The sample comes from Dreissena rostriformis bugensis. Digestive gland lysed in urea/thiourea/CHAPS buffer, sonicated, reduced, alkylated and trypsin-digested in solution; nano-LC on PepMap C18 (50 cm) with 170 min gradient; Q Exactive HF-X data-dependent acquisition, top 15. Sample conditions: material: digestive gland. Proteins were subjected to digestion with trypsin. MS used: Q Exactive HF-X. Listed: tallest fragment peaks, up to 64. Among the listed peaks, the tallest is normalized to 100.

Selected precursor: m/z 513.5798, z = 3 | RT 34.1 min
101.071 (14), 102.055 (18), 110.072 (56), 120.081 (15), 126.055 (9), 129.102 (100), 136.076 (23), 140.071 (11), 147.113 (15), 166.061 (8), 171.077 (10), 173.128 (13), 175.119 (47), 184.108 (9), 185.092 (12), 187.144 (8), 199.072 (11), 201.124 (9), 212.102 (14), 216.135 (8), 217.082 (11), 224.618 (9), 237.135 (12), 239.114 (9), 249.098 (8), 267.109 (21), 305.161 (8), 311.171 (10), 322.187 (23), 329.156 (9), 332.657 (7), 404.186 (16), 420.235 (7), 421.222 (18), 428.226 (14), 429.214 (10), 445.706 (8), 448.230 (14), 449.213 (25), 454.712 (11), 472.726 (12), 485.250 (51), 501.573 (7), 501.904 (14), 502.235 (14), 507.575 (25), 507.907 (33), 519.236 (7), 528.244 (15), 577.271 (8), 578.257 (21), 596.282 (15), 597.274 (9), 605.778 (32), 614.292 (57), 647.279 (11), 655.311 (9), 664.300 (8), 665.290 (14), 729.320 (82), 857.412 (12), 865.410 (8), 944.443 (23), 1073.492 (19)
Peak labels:
- 101.071: a1
- 102.055: E immonium
- 110.072: H immonium
- 120.081: F immonium
- 136.076: Y immonium
- 173.128: internal-TV-CO
- 175.119: y1
- 199.072: internal-ES-H2O
- 201.124: internal-TV
- 212.102: b2-H2O
- 216.135: internal-SK
- 217.082: internal-ES
- 224.618: b4-H2O++
- 237.135: internal-VH
- 239.114: internal-HE-CO
- 249.098: internal-HE-H2O
- 267.109: internal-HE
- 305.161: y2-NH3
- 311.171: b3-H2O
- 322.187: y2
- 332.657: b6-H2O++
- 404.186: y9+++
- 429.214: y6++
- 448.230: b4-H2O
- 449.213: b4-NH3
- 454.712: b8-NH3++
- 472.726: y7++
- 485.250: y3
- 507.575: parent-H2O+++
- 507.907: parent-NH3+++
- 519.236: b9-NH3++
- 528.244: y8-H2O++
- 577.271: b5-H2O
- 578.257: b5-NH3
- 596.282: y4-H2O
- 605.778: y9++
- 614.292: y4
- 655.311: y10++
- 664.300: b6-H2O
- 665.290: b6-NH3
- 729.320: y5
- 857.412: y6
- 944.443: y7
- 1073.492: y8
Call: QTVHESKDEYFR
How sure: 99%
Not ruled out: n/a
Modified residues: none; Molecular formula: C67H99N19O23; Calculated monoisotopic mass: 1537.7161 Da; Backbone bonds with an ion: 10 of 11; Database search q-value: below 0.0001; Precursor neutral mass: 1537.718 Da; Stretches of unproven order: Q1-T2